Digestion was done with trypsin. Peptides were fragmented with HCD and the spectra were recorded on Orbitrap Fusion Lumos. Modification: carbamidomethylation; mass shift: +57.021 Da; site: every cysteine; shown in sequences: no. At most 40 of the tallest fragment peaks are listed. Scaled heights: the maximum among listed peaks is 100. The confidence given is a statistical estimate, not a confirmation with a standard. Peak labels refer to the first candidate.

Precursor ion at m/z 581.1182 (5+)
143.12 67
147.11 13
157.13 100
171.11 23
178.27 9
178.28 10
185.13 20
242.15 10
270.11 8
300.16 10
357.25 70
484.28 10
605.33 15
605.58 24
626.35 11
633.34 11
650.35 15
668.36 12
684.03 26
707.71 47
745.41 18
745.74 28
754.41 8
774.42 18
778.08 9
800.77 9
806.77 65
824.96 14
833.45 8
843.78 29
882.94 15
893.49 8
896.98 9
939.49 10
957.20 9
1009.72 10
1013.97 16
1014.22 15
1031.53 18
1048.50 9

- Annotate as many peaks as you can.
  147.11 [y1+], 357.25 [y3+], 626.35 [y6+], 754.41 [y7+], 824.96 [y14++], 893.49 [y15++], 650.35 [y16+++], 684.03 [y17+++], 707.71 [y18+++], 745.41 [y19+++], 774.42 [y20+++], 806.77 [y21+++], 185.13 [b2+], 242.15 [b3+], 484.28 [b5+], 668.36 [b7+], 157.13 [a2+], 143.12 [IG-CO internal], 171.11 [IG internal], 270.11 [PGD internal], 300.16 [GIE internal], 745.74 [y19+++ M+1]

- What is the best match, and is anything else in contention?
  AIGIEPSLATYHHIIRLFDQPGDPLK
Confidence in the match: almost certain

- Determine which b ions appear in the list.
  b2, b3, b5 and b7.

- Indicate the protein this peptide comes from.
  Small ribosomal subunit protein mS39 (PTCD3, Q96EY7, Homo sapiens), residues 362 to 387.

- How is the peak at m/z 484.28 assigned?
  At m/z 484.28: b5+, corresponding to the first 5 residues (AIGIE), charge 1+.